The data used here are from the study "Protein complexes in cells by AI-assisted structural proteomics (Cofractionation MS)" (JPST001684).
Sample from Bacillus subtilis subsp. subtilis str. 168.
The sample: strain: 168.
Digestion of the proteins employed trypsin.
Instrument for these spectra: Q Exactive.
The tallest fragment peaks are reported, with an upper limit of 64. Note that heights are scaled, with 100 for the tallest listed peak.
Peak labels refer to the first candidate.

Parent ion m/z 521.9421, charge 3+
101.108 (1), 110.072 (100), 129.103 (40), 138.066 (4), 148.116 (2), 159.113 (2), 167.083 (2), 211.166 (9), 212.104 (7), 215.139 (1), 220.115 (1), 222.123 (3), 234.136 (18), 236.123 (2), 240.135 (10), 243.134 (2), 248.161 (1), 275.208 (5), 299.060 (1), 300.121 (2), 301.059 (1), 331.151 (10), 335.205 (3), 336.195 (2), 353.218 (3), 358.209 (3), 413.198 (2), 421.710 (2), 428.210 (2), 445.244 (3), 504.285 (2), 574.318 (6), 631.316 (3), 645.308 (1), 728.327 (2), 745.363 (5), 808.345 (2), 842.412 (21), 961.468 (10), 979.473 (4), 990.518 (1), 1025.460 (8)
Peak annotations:
- 275.208: y2
- 574.318: y5
- 240.135: b2
- 353.218: b3
- 645.308: b12++
- 129.103: y1-H2O
- 222.123: b2-H2O
- 335.205: b3-H2O
- 336.195: b3-NH3
- 215.139: LE-CO internal
- 243.134: LE internal
- 300.121: PSD internal
- 428.210: PSDK internal
- 101.108: K immonium
- 110.072: H immonium
Interpretation: [Gln->pyro-Glu]-QKLESGQVHPSDKK (90%)
Modified residues: cyclisation to pyroglutamate on the N-terminus; Chemical formula: C67H110N20O23; Precursor mass error: -0.5 ppm; Bond coverage: 4 of 13; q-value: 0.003; Source protein: tRNA-2-methylthio-N(6)-dimethylallyladenosine synthase (miaB, O31778); Residues: 5-18